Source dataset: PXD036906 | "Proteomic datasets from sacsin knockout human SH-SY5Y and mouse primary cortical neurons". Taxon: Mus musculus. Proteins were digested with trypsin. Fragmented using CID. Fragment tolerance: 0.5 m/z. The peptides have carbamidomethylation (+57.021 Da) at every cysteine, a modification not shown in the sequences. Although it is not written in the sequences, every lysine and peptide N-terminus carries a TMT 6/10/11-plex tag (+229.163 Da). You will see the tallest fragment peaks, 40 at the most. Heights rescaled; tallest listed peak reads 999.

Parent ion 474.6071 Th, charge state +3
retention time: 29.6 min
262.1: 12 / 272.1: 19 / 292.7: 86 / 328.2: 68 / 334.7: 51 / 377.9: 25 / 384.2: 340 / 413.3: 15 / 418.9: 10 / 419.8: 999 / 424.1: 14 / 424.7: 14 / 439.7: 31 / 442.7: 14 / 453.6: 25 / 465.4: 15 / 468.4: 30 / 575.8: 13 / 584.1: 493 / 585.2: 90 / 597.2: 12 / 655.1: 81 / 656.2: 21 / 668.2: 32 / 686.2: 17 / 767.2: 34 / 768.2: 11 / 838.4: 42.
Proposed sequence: GGGPVAVAPSQPR
Certainty: 90%
Theoretical neutral mass: 1420.7990 Da
Precursor mass error: +0.4 ppm
Protein: Phospholipid phosphatase-related protein type 3 (Plppr3, Q7TPB0)
Location: 524-536
Observed mass: 1420.799 Da
Order not fixed by the main ion series: G1-A6, P9-R13
Explained peaks: 584.1 [y5]; 292.7 [y5^2+]; 655.1 [y6]; 328.2 [y6^2+]; 377.9 [y7^2+]; 668.2 [b6]; 334.7 [b6^2+]; 767.2 [b7]; 384.2 [b7^2+]; 838.4 [b8]; 419.8 [b8^2+]; 453.6 [y9-H2O^2+]; 585.2 [y5 iso1]; 656.2 [y6 iso1]; 768.2 [b7 iso1]